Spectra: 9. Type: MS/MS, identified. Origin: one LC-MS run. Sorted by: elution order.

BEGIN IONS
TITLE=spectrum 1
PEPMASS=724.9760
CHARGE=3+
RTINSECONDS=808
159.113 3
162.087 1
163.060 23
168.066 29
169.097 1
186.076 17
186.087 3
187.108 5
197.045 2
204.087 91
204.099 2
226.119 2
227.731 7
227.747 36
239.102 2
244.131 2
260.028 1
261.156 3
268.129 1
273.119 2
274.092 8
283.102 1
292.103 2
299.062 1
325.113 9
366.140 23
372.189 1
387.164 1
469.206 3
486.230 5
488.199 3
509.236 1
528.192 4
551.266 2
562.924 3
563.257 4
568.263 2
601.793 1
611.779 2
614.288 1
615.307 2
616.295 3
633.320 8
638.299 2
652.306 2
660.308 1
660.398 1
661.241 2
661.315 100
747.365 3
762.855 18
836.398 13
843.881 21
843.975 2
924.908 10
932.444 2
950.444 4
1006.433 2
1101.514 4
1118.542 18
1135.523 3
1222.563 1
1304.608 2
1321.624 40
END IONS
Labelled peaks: 261.156 [y2]; 633.320 [y6]; 747.365 [y7]; 932.444 [y9]; 187.108 [b2]; 244.131 [b3]; 372.189 [b4]; 486.230 [b5]; 615.307 [y6-H2O]; 616.295 [y6-NH3]; 169.097 [b2-H2O]; 226.119 [b3-H2O]; 469.206 [b5-NH3]; 159.113 [a2]; 168.066 [HexNAc-2H2O]; 186.076 [HexNAc-H2O]; 204.087 [HexNAc]; 366.140 [HexHexNAc]; 528.192 [Hex2HexNAc]; 562.924 [Y3^3]; 661.315 [Y1^2]; 762.855 [Y2^2]; 843.881 [Y3^2]; 924.908 [Y4^2]; 1118.542 [Y0]; 1321.624 [Y1]; 186.087 [internal GQ]; 273.119 [internal SGQ]; 387.164 [internal SGQN]; 563.257 [Y3^3+i]
Best hit: VSGQNPTSSNK plus an N-glycan near 1054 Da; its composition is open
Assignment confidence: fairly high
Other possibilities: none close

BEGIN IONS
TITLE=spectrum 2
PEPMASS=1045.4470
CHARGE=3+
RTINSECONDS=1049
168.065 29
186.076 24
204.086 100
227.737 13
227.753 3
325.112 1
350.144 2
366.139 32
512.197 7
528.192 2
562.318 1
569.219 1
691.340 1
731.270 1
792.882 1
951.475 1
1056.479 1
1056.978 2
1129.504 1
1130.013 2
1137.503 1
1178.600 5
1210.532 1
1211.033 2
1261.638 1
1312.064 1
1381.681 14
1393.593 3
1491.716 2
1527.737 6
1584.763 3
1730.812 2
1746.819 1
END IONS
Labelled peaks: 562.318 [y5]; 951.475 [y9]; 168.065 [HexNAc-2H2O]; 186.076 [HexNAc-H2O]; 204.086 [HexNAc]; 366.139 [HexHexNAc]; 512.197 [HexHexNAcFuc]; 528.192 [Hex2HexNAc]; 691.340 [Y1^2]; 792.882 [Y2^2]; 1178.600 [Y0]; 1381.681 [Y1]; 1527.737 [Y1+Fuc]; 1584.763 [Y2]; 1730.812 [Y2+Fuc]; 1746.819 [Y3]
Best hit: LNSSSQTNSLK carrying about 1956 Da of N-glycan of unsettled composition
Assignment confidence: fairly high
Other possibilities: none close

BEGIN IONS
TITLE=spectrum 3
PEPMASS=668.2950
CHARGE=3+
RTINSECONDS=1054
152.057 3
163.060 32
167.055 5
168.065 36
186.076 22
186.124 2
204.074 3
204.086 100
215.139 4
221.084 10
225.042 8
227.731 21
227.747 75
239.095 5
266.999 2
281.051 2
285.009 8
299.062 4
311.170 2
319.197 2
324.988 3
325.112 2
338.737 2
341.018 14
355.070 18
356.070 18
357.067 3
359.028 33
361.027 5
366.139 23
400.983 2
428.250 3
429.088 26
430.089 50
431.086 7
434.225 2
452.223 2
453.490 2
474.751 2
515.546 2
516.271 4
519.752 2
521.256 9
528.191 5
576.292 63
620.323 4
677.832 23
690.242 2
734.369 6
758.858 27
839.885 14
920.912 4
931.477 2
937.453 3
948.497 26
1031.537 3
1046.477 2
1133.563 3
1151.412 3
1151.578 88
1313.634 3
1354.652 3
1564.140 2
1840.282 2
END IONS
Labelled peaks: 319.197 [y3]; 434.225 [y4]; 521.256 [y5]; 620.323 [y6]; 734.369 [y7]; 215.139 [b2]; 428.250 [b4]; 311.170 [b3-H2O]; 168.065 [HexNAc-2H2O]; 186.076 [HexNAc-H2O]; 204.086 [HexNAc]; 366.139 [HexHexNAc]; 452.223 [Y2^3]; 474.751 [Y0^2]; 528.191 [Hex2HexNAc]; 576.292 [Y1^2]; 677.832 [Y2^2]; 758.858 [Y3^2]; 839.885 [Y4^2]; 920.912 [Y5^2]; 948.497 [Y0]; 1151.578 [Y1]; 1354.652 [Y2]
Best hit: ITN[+1054.3700]VSDATK
Assignment confidence: fairly high
Other possibilities: none close
Mods: an N-glycan of composition HexNAc2Hex4 on N3; Order taken from the database: I1-T2, A7-K9

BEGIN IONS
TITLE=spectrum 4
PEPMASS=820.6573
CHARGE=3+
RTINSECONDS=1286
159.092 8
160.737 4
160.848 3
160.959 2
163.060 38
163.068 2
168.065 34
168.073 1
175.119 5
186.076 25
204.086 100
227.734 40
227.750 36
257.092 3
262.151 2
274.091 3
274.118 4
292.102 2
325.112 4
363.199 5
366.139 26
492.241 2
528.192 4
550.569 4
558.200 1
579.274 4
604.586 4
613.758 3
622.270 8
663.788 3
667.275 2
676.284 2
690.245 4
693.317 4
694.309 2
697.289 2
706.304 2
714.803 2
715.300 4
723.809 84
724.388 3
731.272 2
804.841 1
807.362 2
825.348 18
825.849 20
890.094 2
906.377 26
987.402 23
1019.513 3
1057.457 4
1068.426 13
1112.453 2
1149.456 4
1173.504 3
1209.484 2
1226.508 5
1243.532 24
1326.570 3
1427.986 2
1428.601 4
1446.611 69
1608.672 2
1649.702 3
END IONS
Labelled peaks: 175.119 [y1]; 262.151 [y2]; 363.199 [y3]; 492.241 [y4]; 579.274 [y5]; 693.317 [y6]; 807.362 [y7]; 1057.457 [y9]; 274.118 [b2]; 676.284 [y6-NH3]; 168.065 [HexNAc-2H2O]; 186.076 [HexNAc-H2O]; 204.086 [HexNAc]; 366.139 [HexHexNAc]; 528.192 [Hex2HexNAc]; 550.569 [Y2^3]; 604.586 [Y3^3]; 622.270 [Y0^2]; 723.809 [Y1^2]; 825.348 [Y2^2]; 906.377 [Y3^2]; 987.402 [Y4^2]; 1068.426 [Y5^2]; 1243.532 [Y0]; 1446.611 [Y1]; 1649.702 [Y2]; 159.092 [W immonium]; 825.849 [Y2^2+i]
Best hit: WSYNNSETSR carrying about 1216 Da of N-glycan of unsettled composition
Assignment confidence: fairly high
Other possibilities: none close

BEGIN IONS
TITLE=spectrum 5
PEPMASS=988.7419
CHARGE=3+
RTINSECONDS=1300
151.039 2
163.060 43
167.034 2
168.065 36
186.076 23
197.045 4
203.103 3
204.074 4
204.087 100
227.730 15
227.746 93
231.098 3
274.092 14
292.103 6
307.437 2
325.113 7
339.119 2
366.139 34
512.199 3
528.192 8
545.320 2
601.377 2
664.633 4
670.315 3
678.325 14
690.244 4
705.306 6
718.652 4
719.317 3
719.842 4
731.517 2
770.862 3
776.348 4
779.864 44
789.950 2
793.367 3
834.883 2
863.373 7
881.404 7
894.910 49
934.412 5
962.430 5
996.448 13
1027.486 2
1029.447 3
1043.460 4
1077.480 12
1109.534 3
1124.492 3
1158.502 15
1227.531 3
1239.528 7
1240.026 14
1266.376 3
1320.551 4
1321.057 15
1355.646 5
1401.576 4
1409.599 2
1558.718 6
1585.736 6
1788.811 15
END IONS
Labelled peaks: 203.103 [y3^2]; 705.306 [y6]; 776.348 [y7]; 863.373 [y8]; 934.412 [y9]; 1355.646 [y13]; 678.325 [y13^2]; 231.098 [b2]; 793.367 [b8-NH3]; 168.065 [HexNAc-2H2O]; 186.076 [HexNAc-H2O]; 204.087 [HexNAc]; 366.139 [HexHexNAc]; 528.192 [Hex2HexNAc]; 664.633 [Y2^3]; 718.652 [Y3^3]; 894.910 [Y1^2]; 996.448 [Y2^2]; 1077.480 [Y3^2]; 1158.502 [Y4^2]; 1239.528 [Y5^2]; 1585.736 [Y0]; 1788.811 [Y1]; 1240.026 [Y5^2+i]
Best hit: TEPPLNASAGDQEEK, glycosylated (about 1378 Da of glycan, composition uncertain)
Assignment confidence: fairly high
Other possibilities: none close

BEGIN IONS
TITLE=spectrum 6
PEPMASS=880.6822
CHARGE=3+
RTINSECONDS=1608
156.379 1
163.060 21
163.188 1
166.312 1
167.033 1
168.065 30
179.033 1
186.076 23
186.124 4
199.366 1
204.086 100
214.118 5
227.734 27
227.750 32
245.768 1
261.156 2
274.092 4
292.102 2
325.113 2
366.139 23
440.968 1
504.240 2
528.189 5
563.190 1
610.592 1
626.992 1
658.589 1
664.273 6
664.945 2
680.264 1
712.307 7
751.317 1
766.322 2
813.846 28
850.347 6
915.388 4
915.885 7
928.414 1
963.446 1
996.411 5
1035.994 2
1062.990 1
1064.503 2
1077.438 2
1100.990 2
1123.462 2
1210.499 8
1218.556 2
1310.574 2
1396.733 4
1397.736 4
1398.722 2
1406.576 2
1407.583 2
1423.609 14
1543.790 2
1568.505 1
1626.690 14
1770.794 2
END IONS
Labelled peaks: 261.156 [y2]; 504.240 [y4]; 664.273 [y5]; 850.347 [y6]; 963.446 [y7]; 1123.462 [y8]; 1210.499 [y9]; 214.118 [b2]; 186.124 [a2]; 168.065 [HexNAc-2H2O]; 186.076 [HexNAc-H2O]; 204.086 [HexNAc]; 366.139 [HexHexNAc]; 528.189 [Hex2HexNAc]; 610.592 [Y2^3]; 712.307 [Y0^2]; 813.846 [Y1^2]; 915.388 [Y2^2]; 996.411 [Y3^2]; 1077.438 [Y4^2]; 1423.609 [Y0]; 1626.690 [Y1]; 915.885 [Y2^2+i]
Best hit: NVSC[+57.0215]LWC[+57.0215]NENK with an N-glycan of about 1216 Da, composition not settled
Assignment confidence: fairly high
Other possibilities: none close

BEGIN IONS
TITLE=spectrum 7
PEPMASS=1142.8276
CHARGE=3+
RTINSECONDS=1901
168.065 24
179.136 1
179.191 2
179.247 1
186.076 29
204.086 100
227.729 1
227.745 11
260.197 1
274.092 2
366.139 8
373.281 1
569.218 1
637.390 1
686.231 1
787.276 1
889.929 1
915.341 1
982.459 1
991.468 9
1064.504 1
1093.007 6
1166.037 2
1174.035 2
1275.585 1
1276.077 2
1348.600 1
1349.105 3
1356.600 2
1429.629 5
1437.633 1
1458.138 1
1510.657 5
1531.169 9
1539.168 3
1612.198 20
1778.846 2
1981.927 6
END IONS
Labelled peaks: 260.197 [y2]; 373.281 [y3]; 637.390 [y5]; 686.231 [b5]; 787.276 [b6]; 915.341 [b7]; 168.065 [HexNAc-2H2O]; 186.076 [HexNAc-H2O]; 204.086 [HexNAc]; 366.139 [HexHexNAc]; 889.929 [Y0^2]; 991.468 [Y1^2]; 1064.504 [Y1+Fuc^2]; 1093.007 [Y2^2]; 1166.037 [Y2+Fuc^2]; 1174.035 [Y3^2]; 1778.846 [Y0]; 1981.927 [Y1]
Best hit: WSC[+57.0215]DHTQN[+1647.6132]ITYLLK
Assignment confidence: fairly high
Other possibilities: none close
Mods: carbamidomethylation on C3 and an N-glycan of composition HexNAc5Hex3Fuc1 on N8; Order taken from the database: W1-H5, N8-I9, T10-Y11, L13-K14

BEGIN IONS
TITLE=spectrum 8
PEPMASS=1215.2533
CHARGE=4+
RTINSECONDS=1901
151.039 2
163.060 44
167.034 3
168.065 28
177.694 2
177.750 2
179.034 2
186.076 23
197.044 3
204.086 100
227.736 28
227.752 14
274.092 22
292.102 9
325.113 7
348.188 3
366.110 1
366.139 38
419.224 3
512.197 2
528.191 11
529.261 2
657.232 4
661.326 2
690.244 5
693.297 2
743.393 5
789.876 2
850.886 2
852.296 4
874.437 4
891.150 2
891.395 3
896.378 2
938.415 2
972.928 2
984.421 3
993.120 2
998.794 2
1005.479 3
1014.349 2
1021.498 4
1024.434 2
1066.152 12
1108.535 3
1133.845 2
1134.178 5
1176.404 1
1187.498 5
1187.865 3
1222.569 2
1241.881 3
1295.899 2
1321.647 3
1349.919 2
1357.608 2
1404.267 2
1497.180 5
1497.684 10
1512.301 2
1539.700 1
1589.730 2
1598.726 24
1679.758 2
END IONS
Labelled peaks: 348.188 [y3]; 419.224 [y4]; 693.297 [y6]; 984.421 [y8]; 529.261 [b5]; 743.393 [b7]; 874.437 [b8]; 1021.498 [b9]; 1108.535 [b10]; 1222.569 [b11]; 1321.647 [b12]; 661.326 [b12^2]; 789.876 [b14^2]; 1005.479 [b19^2]; 168.065 [HexNAc-2H2O]; 186.076 [HexNAc-H2O]; 204.086 [HexNAc]; 366.139 [HexHexNAc]; 528.191 [Hex2HexNAc]; 891.150 [Y3^4]; 1066.152 [Y1^3]; 1133.845 [Y2^3]; 1187.865 [Y3^3]; 1241.881 [Y4^3]; 1295.899 [Y5^3]; 1497.180 [Y0^2]; 1598.726 [Y1^2]; 891.395 [Y3^4+i]; 1134.178 [Y2^3+i]; 1497.684 [Y0^2+i]
Best hit: KIDGDTIMFSNVQESSSAVYQC[+57.0215]NASNK, glycosylated (about 1865 Da of glycan, composition uncertain)
Assignment confidence: fairly high
Other possibilities: none close

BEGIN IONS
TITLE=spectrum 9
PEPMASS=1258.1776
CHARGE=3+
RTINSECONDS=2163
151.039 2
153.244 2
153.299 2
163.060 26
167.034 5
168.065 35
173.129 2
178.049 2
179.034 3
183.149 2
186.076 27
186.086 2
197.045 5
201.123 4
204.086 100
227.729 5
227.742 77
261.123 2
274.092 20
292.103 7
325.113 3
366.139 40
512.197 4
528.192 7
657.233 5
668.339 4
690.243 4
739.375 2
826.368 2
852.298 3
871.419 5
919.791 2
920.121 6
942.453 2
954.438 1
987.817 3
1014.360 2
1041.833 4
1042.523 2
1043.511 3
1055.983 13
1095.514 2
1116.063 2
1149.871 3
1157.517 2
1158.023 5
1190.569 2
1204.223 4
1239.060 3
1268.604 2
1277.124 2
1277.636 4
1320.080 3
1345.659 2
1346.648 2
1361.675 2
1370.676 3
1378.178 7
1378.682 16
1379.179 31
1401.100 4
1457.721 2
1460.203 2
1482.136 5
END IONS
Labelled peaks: 668.339 [y5]; 739.375 [y6]; 201.123 [b2]; 1345.659 [y11-H2O]; 1346.648 [y11-NH3]; 173.129 [a2]; 168.065 [HexNAc-2H2O]; 186.076 [HexNAc-H2O]; 204.086 [HexNAc]; 366.139 [HexHexNAc]; 528.192 [Hex2HexNAc]; 954.438 [Y0^2]; 1055.983 [Y1^2]; 1157.517 [Y2^2]; 261.123 [internal PY]; 1158.023 [Y2^2+i]
Best hit: SLDNDNYVFTAPYFNK plus an N-glycan near 1865 Da; its composition is open
Assignment confidence: fairly high
Other possibilities: none close

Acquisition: The proteins had been digested by trypsin. Fragmentation | HCD.